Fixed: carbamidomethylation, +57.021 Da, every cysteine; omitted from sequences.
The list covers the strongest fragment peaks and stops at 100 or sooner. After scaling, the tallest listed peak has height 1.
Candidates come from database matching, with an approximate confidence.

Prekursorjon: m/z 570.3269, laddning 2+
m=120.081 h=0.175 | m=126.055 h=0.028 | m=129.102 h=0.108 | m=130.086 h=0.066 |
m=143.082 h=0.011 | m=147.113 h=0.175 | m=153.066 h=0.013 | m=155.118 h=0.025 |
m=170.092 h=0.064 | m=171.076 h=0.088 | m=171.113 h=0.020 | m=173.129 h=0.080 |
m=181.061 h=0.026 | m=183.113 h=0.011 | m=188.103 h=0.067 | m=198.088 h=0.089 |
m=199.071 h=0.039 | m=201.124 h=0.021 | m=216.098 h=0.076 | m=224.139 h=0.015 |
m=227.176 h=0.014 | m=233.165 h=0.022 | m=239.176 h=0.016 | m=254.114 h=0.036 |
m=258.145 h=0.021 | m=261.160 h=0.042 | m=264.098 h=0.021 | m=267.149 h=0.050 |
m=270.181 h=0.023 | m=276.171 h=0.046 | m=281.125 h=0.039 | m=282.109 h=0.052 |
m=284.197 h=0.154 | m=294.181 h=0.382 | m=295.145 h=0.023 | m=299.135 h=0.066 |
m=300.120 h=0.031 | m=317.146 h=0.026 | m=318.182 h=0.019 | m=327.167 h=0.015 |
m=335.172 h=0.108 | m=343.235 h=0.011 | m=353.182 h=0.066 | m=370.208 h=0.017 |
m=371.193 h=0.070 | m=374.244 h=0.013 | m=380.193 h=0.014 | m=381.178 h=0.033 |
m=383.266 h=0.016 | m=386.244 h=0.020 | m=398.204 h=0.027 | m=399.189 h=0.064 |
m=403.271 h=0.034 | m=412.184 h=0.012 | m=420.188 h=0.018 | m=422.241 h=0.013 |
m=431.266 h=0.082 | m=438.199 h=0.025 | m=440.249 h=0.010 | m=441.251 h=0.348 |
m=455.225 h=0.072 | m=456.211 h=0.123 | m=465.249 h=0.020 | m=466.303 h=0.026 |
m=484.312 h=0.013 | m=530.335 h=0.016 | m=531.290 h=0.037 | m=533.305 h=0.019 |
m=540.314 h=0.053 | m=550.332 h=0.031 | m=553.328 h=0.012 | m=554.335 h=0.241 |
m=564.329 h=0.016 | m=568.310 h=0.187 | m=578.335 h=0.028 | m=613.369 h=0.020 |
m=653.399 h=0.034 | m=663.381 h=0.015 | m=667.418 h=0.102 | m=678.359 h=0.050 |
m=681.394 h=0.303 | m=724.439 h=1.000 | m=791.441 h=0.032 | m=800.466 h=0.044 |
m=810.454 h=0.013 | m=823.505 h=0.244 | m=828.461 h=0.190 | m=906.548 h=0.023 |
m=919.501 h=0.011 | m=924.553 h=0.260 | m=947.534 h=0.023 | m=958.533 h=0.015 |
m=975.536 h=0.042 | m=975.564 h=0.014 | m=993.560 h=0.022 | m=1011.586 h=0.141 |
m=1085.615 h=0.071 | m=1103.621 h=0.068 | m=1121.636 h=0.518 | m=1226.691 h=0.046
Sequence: QSTVGLLFFK
Posterior probability: 0.99
Alternative assignments: none close
Chemical formula: C55H86N12O14; Bond coverage: 9 of 9; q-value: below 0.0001
Assignments:
120.081 → imm F
129.102 → y1-18
130.086 → y1-17
147.113 → y1
171.113 → GL internal
173.129 → TV-28 internal
183.113 → TV-18 internal
188.103 → a2
198.088 → b2-18
199.071 → b2-17
201.124 → TV internal
216.098 → b2
227.176 → LL internal
233.165 → LF-28 internal
258.145 → TVG internal
261.160 → LF internal
267.149 → FF-28 internal
270.181 → VGL internal
276.171 → y2-18
284.197 → GLL internal
294.181 → y2
295.145 → FF internal
299.135 → b3-18
300.120 → b3-17
317.146 → b3
374.244 → LLF internal
383.266 → VGLL internal
398.204 → b4-18
399.189 → b4-17
431.266 → GLLF internal
441.251 → y3
455.225 → b5-18
456.211 → b5-17
554.335 → y4
568.310 → b6-18
667.418 → y5
681.394 → b7-18
724.439 → y6
823.505 → y7
828.461 → b8-18
906.548 → y8-18
924.553 → y8
975.536 → b9-18
1011.586 → y9

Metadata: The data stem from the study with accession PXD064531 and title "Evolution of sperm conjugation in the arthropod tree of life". Sample conditions: organism: Cuerna striata; material: spermatostyles (pooled from several males); extract: SDS-PAGE gel slice, in-gel tryptic digest; fraction: gel slice 3. The digesting enzyme was trypsin. What were the spectra measured on? Orbitrap Fusion Lumos.